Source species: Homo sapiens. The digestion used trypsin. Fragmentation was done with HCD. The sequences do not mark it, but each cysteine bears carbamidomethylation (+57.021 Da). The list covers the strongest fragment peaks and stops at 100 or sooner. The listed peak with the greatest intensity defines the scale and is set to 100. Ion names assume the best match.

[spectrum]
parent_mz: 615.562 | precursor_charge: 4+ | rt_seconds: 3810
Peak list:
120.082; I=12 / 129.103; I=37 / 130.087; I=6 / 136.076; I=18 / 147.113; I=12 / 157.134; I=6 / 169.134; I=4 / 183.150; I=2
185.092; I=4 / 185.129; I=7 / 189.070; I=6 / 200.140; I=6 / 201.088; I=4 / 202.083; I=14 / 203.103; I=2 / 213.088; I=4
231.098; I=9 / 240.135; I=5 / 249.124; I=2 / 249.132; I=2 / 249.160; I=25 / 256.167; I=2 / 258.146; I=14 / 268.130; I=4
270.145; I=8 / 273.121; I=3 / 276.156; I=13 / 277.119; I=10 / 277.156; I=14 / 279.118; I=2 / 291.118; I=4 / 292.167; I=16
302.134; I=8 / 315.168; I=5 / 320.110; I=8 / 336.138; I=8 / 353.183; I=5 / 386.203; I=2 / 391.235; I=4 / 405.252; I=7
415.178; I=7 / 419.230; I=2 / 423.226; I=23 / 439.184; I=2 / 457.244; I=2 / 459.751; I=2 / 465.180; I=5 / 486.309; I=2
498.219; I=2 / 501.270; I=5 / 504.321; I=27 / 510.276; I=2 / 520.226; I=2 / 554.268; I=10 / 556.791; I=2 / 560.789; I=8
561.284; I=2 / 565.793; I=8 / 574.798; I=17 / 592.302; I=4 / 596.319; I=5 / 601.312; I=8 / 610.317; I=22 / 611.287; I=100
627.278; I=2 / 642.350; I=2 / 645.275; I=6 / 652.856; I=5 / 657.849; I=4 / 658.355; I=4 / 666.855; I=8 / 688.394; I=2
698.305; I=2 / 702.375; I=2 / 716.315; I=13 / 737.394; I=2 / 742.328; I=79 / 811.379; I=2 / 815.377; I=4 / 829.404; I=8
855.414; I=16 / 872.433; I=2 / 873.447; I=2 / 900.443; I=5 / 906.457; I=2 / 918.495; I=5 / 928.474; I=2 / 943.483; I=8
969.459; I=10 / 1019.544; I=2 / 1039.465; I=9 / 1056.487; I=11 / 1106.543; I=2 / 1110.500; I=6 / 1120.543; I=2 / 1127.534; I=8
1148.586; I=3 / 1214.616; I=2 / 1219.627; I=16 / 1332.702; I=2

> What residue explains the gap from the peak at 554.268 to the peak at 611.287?
Spacing 57.019 -> glycine (G), residue mass 57.021.

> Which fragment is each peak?
y1 +K at 147.113; y2 +E at 276.156; y3 +F at 423.226; y4 +M at 554.268; y5 +G at 611.287; y6 +M at 742.328; y7 +L at 855.414; y8 +N at 969.459; y9 +S at 1056.487; y10 +A at 1127.534; b2 +IY at 277.156; b3 +K at 405.252; b4 +V at 504.321; b8 at 918.495; b8 2+ at 459.751; b9 +T at 1019.544; b9 2+ at 510.276; b10 +E at 1148.586; b10 2+ at 574.798; b11 +A at 1219.627; b11 2+ at 610.317; b12 +L at 1332.702; b12 2+ at 666.855; b13 2+ +A at 702.375; y1-H2O at 129.103; y1-NH3 at 130.087; y2-H2O at 258.146; y9-NH3 at 1039.465; y10-NH3 at 1110.500; b4-H2O at 486.309; b9-H2O 2+ at 501.270; b10-H2O 2+ at 565.793; b11-H2O 2+ at 601.312; b12-H2O 2+ at 657.849; a2 at 249.160; int AL-CO at 157.134; int PS at 185.092; int AL at 185.129; int MG at 189.070; int EA at 201.088; int SN at 202.083; int TE-CO at 203.103; int TE-H2O at 213.088; int TE at 231.098; int FE-CO at 249.124; int ALA at 256.167; int ASN at 273.121; int FE at 277.119; int MF at 279.118; int YK at 292.167; int TEA at 302.134; int SNL at 315.168; int MGM at 320.110; int GMF at 336.138; int LASN at 386.203; int YKV at 391.235; int GMFE at 465.180; int PSTETE at 645.275; imm F at 120.082; imm Y at 136.076; b12-H2O 2+ isotope at 658.355

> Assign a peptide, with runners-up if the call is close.
IYKVPSTETEALASNLMGMFEK
Estimated probability: 99%

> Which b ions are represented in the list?
b2, b3, b4, b8, b9, b10, b11, b12 and b13.

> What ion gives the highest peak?
m/z 611.287, ion y5, the last 5 residues (GMFEK), charge 1+.

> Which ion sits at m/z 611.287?
Ion y5 is the peak at m/z 611.287: the last 5 residues (GMFEK), charge 1+.

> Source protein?
Rab GDP dissociation inhibitor alpha (GDI1, P31150), residues 116 to 137.